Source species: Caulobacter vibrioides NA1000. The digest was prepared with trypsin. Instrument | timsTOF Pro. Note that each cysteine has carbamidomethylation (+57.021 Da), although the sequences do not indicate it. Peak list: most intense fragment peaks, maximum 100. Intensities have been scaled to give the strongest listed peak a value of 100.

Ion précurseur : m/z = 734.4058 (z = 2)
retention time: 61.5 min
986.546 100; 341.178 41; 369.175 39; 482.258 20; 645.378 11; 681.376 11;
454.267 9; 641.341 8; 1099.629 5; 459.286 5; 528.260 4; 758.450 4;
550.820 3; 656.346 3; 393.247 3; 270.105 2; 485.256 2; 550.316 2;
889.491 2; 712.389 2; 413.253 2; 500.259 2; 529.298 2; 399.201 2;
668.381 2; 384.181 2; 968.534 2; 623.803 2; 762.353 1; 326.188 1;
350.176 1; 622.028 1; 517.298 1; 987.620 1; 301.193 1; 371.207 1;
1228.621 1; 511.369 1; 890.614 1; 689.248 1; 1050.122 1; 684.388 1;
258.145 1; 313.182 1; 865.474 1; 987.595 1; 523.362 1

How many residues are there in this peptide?
13 residues.

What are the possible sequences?
[Gln->pyro-Glu]-QSAVIPMLWLAQK
Conf.: 0.99

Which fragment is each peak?
986.546 (y8) | 341.178 (a4) | 369.175 (b4) | 482.258 (b5) | 645.378 (y5) | 641.341 (internal-PMLWL) | 1099.629 (y9) | 459.286 (y4) | 528.260 (internal-PMLW) | 758.450 (y6) | 270.105 (b3) | 485.256 (y8-NH3++) | 550.316 (y9++) | 889.491 (y7) | 413.253 (internal-LWL) | 371.207 (internal-WLA) | 258.145 (y2-NH3)